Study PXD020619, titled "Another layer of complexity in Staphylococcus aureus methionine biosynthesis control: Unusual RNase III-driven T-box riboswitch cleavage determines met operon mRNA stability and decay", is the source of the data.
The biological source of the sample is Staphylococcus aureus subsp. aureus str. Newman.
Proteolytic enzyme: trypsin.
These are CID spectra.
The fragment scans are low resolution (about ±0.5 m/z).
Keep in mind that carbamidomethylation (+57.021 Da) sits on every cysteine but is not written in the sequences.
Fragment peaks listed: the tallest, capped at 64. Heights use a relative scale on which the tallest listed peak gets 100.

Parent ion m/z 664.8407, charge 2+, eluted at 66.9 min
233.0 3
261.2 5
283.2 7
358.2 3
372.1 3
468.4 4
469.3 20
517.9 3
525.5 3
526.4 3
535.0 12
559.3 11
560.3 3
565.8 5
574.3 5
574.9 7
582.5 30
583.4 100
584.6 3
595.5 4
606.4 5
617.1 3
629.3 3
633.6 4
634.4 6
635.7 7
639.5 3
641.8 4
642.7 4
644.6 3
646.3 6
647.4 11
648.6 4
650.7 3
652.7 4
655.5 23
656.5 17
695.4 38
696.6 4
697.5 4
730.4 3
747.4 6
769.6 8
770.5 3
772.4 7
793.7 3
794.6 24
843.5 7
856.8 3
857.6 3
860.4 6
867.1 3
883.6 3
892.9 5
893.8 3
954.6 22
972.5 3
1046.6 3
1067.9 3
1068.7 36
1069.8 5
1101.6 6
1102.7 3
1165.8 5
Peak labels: y3 283.2; y5 469.3; y6 582.5; y7 695.4; y8 794.6; y9 954.6; y10 1068.7; y10 2+ 535.0; y11 1165.8; y11 2+ 583.4; b2 261.2; b5 634.4; b6 747.4; b7 860.4; b9 1046.6; b3-NH3 358.2; b6-NH3 730.4; b7-NH3 843.5; a5 606.4; y7 13C 696.6; y10 13C 1069.8
Rank 1: YPNCVLLGEGAK(+8.01) 0.99
Modified residues: a heavy SILAC label on K12; Monoisotopic mass: 1327.6686 Da; Mass error: -1.3 ppm; Backbone bonds with an ion: 8 of 11; Protein match: Iron-sulfur cluster assembly SufBD family protein SAV0846 (SAV0846, Q99VF9); Position in protein: 299-310; Taxon: Staphylococcus aureus; Measured neutral mass: 1327.667 Da